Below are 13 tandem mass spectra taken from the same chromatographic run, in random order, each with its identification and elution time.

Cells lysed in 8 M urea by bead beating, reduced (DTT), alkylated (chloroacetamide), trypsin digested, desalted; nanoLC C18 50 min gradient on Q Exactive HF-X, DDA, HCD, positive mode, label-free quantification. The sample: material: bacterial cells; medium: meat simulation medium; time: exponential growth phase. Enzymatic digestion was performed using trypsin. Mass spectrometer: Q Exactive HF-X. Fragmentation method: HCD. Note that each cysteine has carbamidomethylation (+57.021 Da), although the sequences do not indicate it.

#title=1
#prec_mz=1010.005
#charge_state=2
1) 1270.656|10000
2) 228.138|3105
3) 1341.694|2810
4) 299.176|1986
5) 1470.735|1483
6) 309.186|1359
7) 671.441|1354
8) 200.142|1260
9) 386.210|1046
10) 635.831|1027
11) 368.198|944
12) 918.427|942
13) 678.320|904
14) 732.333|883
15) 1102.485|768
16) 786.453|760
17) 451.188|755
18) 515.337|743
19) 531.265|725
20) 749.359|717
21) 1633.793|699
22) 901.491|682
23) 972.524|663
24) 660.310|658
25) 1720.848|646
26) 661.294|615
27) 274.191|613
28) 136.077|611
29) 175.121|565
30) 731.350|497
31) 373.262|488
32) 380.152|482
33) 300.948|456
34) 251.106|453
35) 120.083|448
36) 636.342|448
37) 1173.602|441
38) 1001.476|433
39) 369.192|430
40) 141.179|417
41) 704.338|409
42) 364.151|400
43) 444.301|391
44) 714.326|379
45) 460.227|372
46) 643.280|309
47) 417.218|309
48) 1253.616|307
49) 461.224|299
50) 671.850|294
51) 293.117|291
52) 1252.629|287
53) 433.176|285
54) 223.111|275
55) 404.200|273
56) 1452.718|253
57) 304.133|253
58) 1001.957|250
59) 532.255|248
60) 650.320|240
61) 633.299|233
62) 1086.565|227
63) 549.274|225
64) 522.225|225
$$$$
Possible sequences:
1) NLASYEAPSNADDGVAAVVR, probability 99%
Assignments: 136.077 imm(Y), 175.121 y1, 200.142 a2, 223.111 SY-CO internal, 228.138 b2, 251.106 SY internal, 274.191 y2, 293.117 YE internal, 299.176 b3, 368.198 b4-H2O, 373.262 y3, 380.152 SYE internal, 386.210 b4, 444.301 y4, 451.188 ASYE internal, 515.337 y5, 531.265 b5-H2O, 549.274 b5, 635.831 y13(2+), 650.320 a6, 660.310 b6-H2O, 661.294 b6-NH3, 678.320 b6, 731.350 b7-H2O, 732.333 b7-NH3, 749.359 b7, 786.453 y8, 901.491 y9, 972.524 y10, 1086.565 y11, 1173.602 y12, 1270.656 y13, 1341.694 y14, 1452.718 y15-H2O, 1470.735 y15, 1633.793 y16, 1720.848 y17
Recorded at 46.5 min

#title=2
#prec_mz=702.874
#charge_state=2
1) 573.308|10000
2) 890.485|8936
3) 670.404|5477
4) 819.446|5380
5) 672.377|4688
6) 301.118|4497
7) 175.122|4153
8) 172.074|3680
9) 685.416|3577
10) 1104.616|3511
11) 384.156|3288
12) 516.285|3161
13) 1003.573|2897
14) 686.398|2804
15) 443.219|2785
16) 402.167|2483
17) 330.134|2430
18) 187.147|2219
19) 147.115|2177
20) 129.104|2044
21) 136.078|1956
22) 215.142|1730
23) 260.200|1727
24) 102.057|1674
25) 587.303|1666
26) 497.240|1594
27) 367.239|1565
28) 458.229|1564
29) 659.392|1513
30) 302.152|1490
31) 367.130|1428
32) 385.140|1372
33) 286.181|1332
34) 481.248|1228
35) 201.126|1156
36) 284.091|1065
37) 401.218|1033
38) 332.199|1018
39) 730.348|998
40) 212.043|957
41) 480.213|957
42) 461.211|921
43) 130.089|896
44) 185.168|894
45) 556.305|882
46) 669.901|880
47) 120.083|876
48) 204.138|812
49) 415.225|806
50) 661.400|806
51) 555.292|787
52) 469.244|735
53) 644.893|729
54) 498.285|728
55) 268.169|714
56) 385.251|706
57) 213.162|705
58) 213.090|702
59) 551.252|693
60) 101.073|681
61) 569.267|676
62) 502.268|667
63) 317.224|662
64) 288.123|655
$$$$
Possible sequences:
1) NGETIAFVGPSGAGK, probability 99%
Assignments: 102.057 imm(E), 120.083 imm(F), 129.104 y1-H2O, 130.089 y1-NH3, 147.115 y1, 172.074 b2, 187.147 TI-CO internal, 204.138 y2, 215.142 TI internal, 268.169 TIA-H2O internal, 284.091 b3-NH3, 286.181 TIA internal, 288.123 GET internal, 301.118 b3, 332.199 y4, 384.156 b4-H2O, 385.140 b4-NH3, 401.218 y5-H2O, 402.167 b4, 415.225 ETIA internal, 497.240 b5-H2O, 516.285 y6, 555.292 y7-H2O, 569.267 b6-NH3, 573.308 y7, 672.377 y8, 819.446 y9, 890.485 y10, 1003.573 y11, 1104.616 y12
Recorded at 43.0 min

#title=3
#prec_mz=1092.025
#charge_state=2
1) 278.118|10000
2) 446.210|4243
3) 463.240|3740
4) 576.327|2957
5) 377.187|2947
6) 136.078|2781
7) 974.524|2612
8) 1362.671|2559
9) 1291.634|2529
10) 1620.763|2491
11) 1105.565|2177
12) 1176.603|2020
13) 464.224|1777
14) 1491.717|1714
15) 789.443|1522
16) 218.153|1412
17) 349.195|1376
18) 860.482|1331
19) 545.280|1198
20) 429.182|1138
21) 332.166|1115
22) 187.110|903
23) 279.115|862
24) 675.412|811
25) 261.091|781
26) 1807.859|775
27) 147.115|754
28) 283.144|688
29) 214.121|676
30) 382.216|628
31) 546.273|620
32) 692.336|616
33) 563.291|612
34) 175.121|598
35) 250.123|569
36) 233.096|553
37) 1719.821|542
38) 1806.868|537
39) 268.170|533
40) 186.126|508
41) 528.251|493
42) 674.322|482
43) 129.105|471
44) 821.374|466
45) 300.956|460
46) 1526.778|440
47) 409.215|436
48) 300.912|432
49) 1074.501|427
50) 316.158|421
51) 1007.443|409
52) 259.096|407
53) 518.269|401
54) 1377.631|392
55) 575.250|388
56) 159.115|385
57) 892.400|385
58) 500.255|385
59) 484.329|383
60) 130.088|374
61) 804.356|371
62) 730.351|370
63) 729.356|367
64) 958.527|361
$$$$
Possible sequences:
1) YNVSVEEADAMNANVINMAK, probability 99%
Assignments: 129.105 y1-H2O, 130.088 y1-NH3, 136.078 imm(Y), 147.115 y1, 159.115 VS-CO internal, 186.126 NV-CO internal, 187.110 VS internal, 214.121 NV internal, 218.153 y2, 250.123 a2, 259.096 EE internal, 261.091 b2-NH3, 278.118 b2, 332.166 y3-NH3, 349.195 y3, 377.187 b3, 446.210 b4-H2O, 463.240 y4, 464.224 b4, 545.280 b5-H2O, 563.291 b5, 576.327 y5, 674.322 b6-H2O, 692.336 b6, 789.443 y7, 804.356 b7-NH3, 821.374 b7, 860.482 y8, 974.524 y9, 1007.443 b9, 1105.565 y10, 1176.603 y11, 1291.634 y12, 1362.671 y13, 1491.717 y14, 1620.763 y15, 1719.821 y16, 1806.868 y17, 1807.859 y17+i
Recorded at 52.8 min

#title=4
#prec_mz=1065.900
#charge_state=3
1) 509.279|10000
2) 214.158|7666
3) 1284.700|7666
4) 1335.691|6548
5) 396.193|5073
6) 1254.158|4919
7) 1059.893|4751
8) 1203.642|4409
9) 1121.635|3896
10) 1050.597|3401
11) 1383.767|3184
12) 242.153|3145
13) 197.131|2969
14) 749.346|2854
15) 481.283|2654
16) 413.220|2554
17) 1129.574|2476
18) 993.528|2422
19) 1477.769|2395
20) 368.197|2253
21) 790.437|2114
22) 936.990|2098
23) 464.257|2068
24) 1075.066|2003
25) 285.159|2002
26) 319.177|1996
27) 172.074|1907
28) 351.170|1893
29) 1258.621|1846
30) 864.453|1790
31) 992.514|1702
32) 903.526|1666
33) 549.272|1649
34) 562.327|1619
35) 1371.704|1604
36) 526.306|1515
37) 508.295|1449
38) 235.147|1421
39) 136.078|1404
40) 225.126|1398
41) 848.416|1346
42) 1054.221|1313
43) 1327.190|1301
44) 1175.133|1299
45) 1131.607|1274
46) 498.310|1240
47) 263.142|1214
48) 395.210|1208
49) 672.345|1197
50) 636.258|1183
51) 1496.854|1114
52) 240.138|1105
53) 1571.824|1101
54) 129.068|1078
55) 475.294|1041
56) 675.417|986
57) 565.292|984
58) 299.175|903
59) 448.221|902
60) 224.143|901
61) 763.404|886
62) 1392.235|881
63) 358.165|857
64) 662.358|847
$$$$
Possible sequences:
1) QIGNIYTGSLYLGLMSLLEHQTTLTEGSR, probability 99%
Assignments: 136.078 imm(Y), 172.074 GN internal, 214.158 a2, 224.143 b2-H2O, 225.126 b2-NH3, 242.153 b2, 285.159 IGN internal, 299.175 b3, 319.177 y3, 395.210 b4-H2O, 396.193 b4-NH3, 413.220 b4, 448.221 y4, 498.310 a5, 508.295 b5-H2O, 509.279 b5-NH3, 526.306 b5, 549.272 y5, 565.292 y10(2+), 662.358 y6, 672.345 b6-NH3, 763.404 y7, 864.453 y8, 936.990 y17(2+), 992.514 y9, 993.528 y18(2+), 1059.893 precursor-H2O(3+), 1075.066 y19(2+), 1129.574 y10, 1131.607 y20(2+), 1175.133 y21(2+), 1203.642 y22(2+), 1254.158 y23(2+), 1258.621 y11, 1327.190 y24-NH3(2+), 1335.691 y24(2+), 1371.704 y12, 1392.235 y25(2+), 1477.769 y27(2+), 1571.824 y14
Recorded at 69.3 min

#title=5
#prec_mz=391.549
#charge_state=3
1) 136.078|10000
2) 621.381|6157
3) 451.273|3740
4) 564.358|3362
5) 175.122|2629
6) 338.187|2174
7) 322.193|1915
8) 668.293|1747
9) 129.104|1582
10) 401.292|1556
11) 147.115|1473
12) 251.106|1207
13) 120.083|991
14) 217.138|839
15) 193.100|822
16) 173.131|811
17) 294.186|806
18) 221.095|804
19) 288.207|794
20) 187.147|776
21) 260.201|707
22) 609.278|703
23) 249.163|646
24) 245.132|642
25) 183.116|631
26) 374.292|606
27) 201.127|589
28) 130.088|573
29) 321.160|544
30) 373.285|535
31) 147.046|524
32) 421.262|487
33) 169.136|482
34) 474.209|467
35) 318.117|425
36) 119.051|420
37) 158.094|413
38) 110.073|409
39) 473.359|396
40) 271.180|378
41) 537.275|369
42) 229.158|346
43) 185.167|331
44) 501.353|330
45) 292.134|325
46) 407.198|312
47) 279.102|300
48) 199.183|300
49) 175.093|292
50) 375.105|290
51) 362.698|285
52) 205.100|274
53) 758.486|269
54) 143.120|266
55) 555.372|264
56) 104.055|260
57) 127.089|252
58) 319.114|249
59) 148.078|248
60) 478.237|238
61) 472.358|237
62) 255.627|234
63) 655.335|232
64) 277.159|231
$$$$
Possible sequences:
1) YKDMAILYR, probability 98%
Assignments: 104.055 imm(M), 136.078 imm(Y), 158.094 y1-NH3, 175.122 y1, 318.117 DMA internal, 321.160 y2-NH3, 338.187 y2, 407.198 b3, 451.273 y3, 564.358 y4, 609.278 b5
Recorded at 40.7 min

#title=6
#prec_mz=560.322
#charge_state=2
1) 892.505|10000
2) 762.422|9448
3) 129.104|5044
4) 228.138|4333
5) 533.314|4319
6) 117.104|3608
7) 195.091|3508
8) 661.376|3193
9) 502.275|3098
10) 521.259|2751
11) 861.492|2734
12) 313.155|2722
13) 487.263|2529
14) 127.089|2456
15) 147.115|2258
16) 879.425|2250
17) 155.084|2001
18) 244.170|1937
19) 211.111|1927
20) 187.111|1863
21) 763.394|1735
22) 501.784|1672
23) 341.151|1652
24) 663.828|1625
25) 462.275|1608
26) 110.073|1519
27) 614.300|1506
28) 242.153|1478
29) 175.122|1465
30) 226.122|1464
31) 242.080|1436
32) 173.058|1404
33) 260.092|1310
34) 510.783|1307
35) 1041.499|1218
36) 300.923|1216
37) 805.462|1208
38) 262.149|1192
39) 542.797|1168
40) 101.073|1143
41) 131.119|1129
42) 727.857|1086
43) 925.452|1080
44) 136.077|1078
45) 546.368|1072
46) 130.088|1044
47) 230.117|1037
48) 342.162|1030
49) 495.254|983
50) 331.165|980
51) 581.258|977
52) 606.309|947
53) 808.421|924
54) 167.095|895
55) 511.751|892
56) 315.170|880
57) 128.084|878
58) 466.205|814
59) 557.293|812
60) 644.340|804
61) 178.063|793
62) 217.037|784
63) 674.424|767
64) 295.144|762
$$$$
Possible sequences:
1) VQSMQSALKK, probability 99%
Assignments: 101.073 imm(Q), 129.104 y1-H2O, 130.088 y1-NH3, 147.115 y1, 211.111 b2-NH3, 228.138 b2, 315.170 b3, 487.263 b9(2+), 501.784 y9-H2O(2+), 502.275 y9-NH3(2+), 510.783 y9(2+), 546.368 y5, 674.424 y6, 805.462 y7, 892.505 y8
Recorded at 27.6 min

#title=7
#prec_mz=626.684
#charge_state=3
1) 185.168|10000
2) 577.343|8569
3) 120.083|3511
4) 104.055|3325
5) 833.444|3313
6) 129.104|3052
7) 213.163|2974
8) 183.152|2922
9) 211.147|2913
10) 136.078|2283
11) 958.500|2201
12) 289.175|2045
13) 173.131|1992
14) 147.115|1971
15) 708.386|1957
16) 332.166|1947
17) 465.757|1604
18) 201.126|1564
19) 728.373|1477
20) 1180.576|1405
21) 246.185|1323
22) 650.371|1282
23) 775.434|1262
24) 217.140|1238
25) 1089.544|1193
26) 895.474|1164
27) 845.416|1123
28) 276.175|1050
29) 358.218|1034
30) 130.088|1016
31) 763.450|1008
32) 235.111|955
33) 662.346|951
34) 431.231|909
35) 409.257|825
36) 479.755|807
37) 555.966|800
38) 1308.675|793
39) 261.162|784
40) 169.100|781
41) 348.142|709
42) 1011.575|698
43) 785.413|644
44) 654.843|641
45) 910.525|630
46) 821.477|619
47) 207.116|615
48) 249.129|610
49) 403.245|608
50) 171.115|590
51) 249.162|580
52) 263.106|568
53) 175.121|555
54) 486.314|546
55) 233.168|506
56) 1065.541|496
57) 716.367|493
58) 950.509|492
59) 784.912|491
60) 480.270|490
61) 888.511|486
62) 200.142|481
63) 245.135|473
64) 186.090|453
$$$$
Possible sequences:
1) VIPLFKDDELMPAYVK, probability 99%
Assignments: 104.055 imm(M), 120.083 imm(F), 129.104 y1-H2O, 130.088 y1-NH3, 136.078 imm(Y), 147.115 y1, 169.100 PA internal, 183.152 IP-CO internal, 185.168 a2, 207.116 AY-CO internal, 211.147 IP internal, 213.163 b2, 217.140 LM-CO internal, 233.168 LF-CO internal, 235.111 AY internal, 245.135 LM internal, 246.185 y2, 261.162 LF internal, 276.175 FK internal, 289.175 y5(2+), 332.166 PAY internal, 358.218 PLF internal, 486.314 PLFK internal, 555.966 y14(3+), 577.343 y5, 654.843 y11(2+), 708.386 y6, 716.367 PLFKDD internal, 728.373 y12(2+), 784.912 y13(2+), 785.413 y13(2+)+i, 821.477 y7, 833.444 y14(2+), 910.525 b8-H2O, 950.509 y8, 1065.541 y9, 1180.576 y10, 1308.675 y11
Recorded at 56.7 min

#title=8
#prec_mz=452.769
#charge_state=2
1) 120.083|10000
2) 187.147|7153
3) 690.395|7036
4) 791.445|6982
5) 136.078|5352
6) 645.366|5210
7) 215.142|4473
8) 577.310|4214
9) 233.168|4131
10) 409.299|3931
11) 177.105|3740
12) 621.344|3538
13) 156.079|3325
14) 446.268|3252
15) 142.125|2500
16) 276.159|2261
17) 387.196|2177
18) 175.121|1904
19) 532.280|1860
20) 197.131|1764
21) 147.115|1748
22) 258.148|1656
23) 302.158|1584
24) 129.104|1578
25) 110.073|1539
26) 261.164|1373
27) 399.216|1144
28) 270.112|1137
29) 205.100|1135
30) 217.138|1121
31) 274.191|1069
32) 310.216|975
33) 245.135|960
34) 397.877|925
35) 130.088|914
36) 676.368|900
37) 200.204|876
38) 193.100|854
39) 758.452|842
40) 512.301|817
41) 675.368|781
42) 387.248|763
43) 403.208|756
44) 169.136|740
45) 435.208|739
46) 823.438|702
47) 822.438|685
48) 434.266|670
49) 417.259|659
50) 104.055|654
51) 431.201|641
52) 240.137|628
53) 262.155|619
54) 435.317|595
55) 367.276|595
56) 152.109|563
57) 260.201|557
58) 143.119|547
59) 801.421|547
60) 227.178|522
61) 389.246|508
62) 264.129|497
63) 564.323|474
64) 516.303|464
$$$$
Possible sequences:
1) ITLMGIEK, probability 99%
Assignments: 104.055 imm(M), 129.104 y1-H2O, 130.088 y1-NH3, 147.115 y1, 187.147 a2, 197.131 b2-H2O, 215.142 b2, 258.148 y2-H2O, 276.159 y2, 302.158 LMG internal, 310.216 b3-H2O, 389.246 y3, 403.208 TLMG internal, 431.201 MGIE internal, 446.268 y4, 577.310 y5, 690.395 y6, 791.445 y7
Recorded at 46.2 min

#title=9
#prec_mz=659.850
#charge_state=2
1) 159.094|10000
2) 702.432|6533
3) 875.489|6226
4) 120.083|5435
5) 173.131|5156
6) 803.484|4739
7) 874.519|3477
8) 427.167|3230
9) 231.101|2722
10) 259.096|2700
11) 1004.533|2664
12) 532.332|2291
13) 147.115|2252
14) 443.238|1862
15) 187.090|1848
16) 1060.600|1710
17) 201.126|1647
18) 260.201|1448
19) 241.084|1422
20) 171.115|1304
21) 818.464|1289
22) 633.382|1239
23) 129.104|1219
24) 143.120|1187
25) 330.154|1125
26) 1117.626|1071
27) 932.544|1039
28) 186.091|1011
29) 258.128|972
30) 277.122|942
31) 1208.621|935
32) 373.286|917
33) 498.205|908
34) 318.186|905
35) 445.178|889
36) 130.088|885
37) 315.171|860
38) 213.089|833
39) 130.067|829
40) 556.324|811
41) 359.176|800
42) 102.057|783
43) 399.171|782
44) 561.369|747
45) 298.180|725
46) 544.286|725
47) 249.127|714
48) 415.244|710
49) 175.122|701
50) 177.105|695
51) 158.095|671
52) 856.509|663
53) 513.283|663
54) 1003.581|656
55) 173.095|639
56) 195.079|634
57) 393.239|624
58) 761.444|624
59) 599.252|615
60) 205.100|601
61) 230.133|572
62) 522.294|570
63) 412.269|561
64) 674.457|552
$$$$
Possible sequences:
1) EEWATPTMIIK, probability 99%
Assignments: 102.057 a1, 129.104 y1-H2O, 130.088 y1-NH3, 147.115 y1, 159.094 imm(W), 173.095 AT internal, 230.133 WA-CO internal, 231.101 a2, 241.084 b2-H2O, 258.128 WA internal, 259.096 b2, 260.201 y2, 330.154 PTM internal, 359.176 WAT internal, 373.286 y3, 393.239 y7-H2O(2+), 427.167 b3-H2O, 443.238 PTMI internal, 445.178 b3, 498.205 b4-H2O, 522.294 y9-NH3(2+), 556.324 PTMII internal, 599.252 b5-H2O, 702.432 y6, 803.484 y7, 856.509 y8-H2O, 874.519 y8, 1060.600 y9
Further peaks fit a co-eluting peptide: SINAEEISTIIK, charge 2, m/z 659.38; its peaks: 201.126 b2, 315.171 b3, 561.369 y5, 674.457 y6, 932.544 y8, 1003.581 y9, 1117.626 y10
Recorded at 52.9 min

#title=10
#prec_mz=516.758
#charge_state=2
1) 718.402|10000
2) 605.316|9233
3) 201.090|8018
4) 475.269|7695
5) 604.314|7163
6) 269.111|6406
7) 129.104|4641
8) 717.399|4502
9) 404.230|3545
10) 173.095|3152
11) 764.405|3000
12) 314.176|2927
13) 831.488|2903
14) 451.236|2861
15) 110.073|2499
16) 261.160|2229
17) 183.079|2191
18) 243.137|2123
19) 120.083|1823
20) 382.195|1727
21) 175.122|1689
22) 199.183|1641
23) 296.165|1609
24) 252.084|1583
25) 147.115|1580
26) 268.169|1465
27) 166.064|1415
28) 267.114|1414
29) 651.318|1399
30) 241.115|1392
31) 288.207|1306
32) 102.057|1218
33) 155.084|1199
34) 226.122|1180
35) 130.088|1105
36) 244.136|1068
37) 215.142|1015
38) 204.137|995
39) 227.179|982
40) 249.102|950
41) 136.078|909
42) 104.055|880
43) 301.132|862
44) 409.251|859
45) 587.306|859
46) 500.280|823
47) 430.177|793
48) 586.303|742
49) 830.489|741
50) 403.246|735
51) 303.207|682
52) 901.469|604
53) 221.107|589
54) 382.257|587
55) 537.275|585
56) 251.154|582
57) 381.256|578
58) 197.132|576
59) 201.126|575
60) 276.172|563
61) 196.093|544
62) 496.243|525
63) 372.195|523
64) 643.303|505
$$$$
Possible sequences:
1) MHLNFENK, probability 99%
Assignments: 102.057 imm(E), 104.055 imm(M), 110.073 imm(H), 120.083 imm(F), 129.104 y1-H2O, 130.088 y1-NH3, 147.115 y1, 241.115 a2, 244.136 y2-NH3, 261.160 y2, 269.111 b2, 372.195 y3-H2O, 382.195 b3, 451.236 y7(2+), 496.243 b4, 537.275 y4, 651.318 y5, 764.405 y6, 901.469 y7
Further peaks fit a co-eluting peptide: EAILEAGATR, charge 2, m/z 515.79; its peaks: 175.122 y1, 201.090 b2, 276.172 y2, 314.176 b3, 404.230 y4, 475.269 y5, 604.314 y6, 717.399 y7, 830.489 y8
Recorded at 35.7 min

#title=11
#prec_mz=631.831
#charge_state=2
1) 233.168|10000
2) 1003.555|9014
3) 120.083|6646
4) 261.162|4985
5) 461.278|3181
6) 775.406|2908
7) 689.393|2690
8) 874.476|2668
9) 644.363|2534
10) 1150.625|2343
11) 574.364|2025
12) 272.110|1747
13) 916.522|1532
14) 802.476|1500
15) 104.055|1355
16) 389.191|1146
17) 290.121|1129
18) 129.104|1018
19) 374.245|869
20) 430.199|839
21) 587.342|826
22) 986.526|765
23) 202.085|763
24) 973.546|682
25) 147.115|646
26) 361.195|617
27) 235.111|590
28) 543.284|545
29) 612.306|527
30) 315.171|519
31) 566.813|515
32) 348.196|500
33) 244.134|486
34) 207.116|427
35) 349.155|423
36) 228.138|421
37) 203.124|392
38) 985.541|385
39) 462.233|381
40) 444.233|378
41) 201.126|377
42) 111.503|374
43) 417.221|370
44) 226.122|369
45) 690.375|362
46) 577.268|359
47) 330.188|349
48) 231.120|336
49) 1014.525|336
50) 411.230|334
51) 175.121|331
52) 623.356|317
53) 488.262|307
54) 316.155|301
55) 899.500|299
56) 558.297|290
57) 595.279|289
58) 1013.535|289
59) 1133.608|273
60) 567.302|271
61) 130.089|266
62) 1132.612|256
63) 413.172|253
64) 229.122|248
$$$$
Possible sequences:
1) ASMVVMGPMLAR, probability 99%
Assignments: 104.055 imm(M), 175.121 y1, 272.110 b3-H2O, 290.121 b3, 361.195 a4, 389.191 b4, 488.262 b5, 587.342 y5, 644.363 y6, 775.406 y7, 874.476 y8, 973.546 y9
Further peaks fit a co-eluting peptide: IFSNLDISLNK, charge 2, m/z 632.36; its peaks: 147.115 y1, 261.162 b2, 348.196 b3, 374.245 y3, 461.278 y4, 574.364 y5, 689.393 y6, 802.476 y7, 916.522 y8, 1003.555 b9, 1150.625 y10
Recorded at 52.1 min

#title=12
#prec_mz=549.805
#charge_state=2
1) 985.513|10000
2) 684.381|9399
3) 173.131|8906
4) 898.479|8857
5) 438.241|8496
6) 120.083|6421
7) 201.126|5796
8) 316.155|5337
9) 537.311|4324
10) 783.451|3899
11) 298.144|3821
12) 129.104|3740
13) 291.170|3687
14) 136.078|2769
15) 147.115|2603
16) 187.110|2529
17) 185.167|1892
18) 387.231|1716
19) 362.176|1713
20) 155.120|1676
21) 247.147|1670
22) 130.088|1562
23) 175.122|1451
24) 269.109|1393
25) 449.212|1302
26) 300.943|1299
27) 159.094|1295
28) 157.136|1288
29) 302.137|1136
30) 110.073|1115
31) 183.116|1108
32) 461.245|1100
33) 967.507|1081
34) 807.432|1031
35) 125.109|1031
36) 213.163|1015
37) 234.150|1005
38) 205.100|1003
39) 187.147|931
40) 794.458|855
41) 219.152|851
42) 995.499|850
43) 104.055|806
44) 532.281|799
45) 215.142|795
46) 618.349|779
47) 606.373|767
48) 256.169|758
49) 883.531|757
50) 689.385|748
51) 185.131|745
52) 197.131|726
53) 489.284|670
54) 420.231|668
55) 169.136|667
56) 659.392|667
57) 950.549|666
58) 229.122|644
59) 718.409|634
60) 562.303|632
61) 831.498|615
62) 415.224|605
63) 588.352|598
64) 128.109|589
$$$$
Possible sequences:
1) LSDVFVFGSK, probability 99%
Assignments: 120.083 imm(F), 129.104 y1-H2O, 130.088 y1-NH3, 147.115 y1, 173.131 a2, 183.116 b2-H2O, 201.126 b2, 205.100 FG internal, 219.152 VF-CO internal, 234.150 y2, 247.147 VF internal, 291.170 y3, 298.144 b3-H2O, 302.137 SDV internal, 316.155 b3, 362.176 DVF internal, 387.231 a4, 415.224 b4, 420.231 y4-H2O, 438.241 y4, 449.212 SDVF internal, 461.245 DVFV internal, 537.311 y5, 684.381 y6, 783.451 y7, 898.479 y8, 967.507 y9-H2O, 985.513 y9
Recorded at 52.7 min

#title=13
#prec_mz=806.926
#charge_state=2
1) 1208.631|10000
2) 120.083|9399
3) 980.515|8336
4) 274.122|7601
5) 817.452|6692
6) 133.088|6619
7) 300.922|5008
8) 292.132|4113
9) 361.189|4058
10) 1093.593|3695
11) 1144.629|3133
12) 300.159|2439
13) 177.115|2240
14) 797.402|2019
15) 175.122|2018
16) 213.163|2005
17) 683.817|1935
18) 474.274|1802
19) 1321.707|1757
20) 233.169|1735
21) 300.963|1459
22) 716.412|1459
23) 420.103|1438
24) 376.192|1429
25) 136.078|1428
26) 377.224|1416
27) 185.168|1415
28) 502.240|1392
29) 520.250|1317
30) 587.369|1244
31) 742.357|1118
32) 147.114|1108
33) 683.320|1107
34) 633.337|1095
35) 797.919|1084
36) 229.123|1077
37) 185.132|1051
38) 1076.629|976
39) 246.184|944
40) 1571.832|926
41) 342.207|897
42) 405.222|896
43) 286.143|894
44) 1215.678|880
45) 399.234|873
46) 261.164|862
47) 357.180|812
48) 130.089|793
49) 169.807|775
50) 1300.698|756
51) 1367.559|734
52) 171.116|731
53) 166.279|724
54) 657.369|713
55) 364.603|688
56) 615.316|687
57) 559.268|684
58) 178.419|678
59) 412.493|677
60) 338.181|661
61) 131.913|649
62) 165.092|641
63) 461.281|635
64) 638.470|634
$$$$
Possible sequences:
1) GSFIDLYTELLGER, probability 99%
Assignments: 120.083 imm(F), 136.078 imm(Y), 171.116 LG internal, 175.122 y1, 229.123 ID internal, 233.169 FI-CO internal, 261.164 FI internal, 274.122 b3-H2O, 292.132 b3, 300.159 LGE internal, 342.207 IDL internal, 361.189 y3, 376.192 FID internal, 377.224 a4, 405.222 b4, 474.274 y4, 502.240 b5-H2O, 520.250 b5, 587.369 y5, 615.316 b6-H2O, 633.337 b6, 716.412 y6, 797.919 precursor-H2O(2+), 817.452 y7, 980.515 y8, 1093.593 y9, 1208.631 y10, 1321.707 y11
Recorded at 66.6 min